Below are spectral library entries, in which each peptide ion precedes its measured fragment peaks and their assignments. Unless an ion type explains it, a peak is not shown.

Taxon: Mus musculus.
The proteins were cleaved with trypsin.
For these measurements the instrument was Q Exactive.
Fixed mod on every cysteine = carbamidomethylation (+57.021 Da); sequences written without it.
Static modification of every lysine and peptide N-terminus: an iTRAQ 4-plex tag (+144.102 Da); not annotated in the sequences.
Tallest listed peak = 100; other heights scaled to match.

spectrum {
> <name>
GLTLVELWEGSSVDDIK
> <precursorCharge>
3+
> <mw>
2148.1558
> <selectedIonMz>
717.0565
mz RelativeIntensity assignment
102.055 5 immonium E
145.109 4 intact tag
159.092 85 immonium W
159.112 4 SV-CO internal
187.108 2 SV internal
202.130 2 b1
229.118 2 VE internal
272.176 2 LW-CO internal
287.220 3 a2
288.134 2 WE-CO internal
291.215 56 y1
300.171 4 LW internal
315.214 8 b2
316.129 6 WE internal
330.129 2 VDD internal
373.151 3 WEG internal
388.268 2 a3
398.252 15 b3-H2O
404.299 74 y2
416.263 24 b3
501.352 12 a4
511.337 17 b4-H2O
519.326 24 y3
529.348 56 b4
600.421 5 a5
628.415 45 b5
634.353 29 y4
729.464 5 a6
733.422 12 y5
757.458 100 b6
820.455 10 y6
842.549 3 a7
852.533 2 b7-H2O
870.543 35 b7
907.487 6 y7
946.497 5 y8-H2O
964.508 23 y8
1056.614 2 b8
1075.540 5 y9-H2O
1093.550 8 y9
}
Reliability: 99%

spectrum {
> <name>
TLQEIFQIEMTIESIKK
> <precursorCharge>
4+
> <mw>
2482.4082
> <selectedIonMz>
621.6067
mz RelativeIntensity assignment
101.071 6 immonium Q
102.055 8 immonium E
120.081 67 immonium F
145.109 11 intact tag
187.144 8 TI-CO internal
197.129 9 TI-H2O internal
215.139 10 TI internal
233.095 10 MT internal
243.134 13 EI internal
246.157 6 b1
276.134 19 FQ internal
291.215 54 y1
359.241 10 b2
382.268 15 y4++
446.789 14 y5++
487.300 27 b3
503.331 19 y6++
553.855 27 y7++
563.412 18 y2
588.348 9 a4
616.343 100 b4
619.375 27 y8++
674.892 14 y9-H2O++
676.497 8 y3
683.897 28 y9++
701.431 6 a5
729.427 60 b5
740.439 14 y10++
763.529 23 y4
795.956 9 y11-NH3++
874.565 5 y5-H2O
876.495 15 b6
892.571 25 y5
1004.554 11 b7
1005.657 12 y6
1106.702 11 y7
}
Reliability: 99%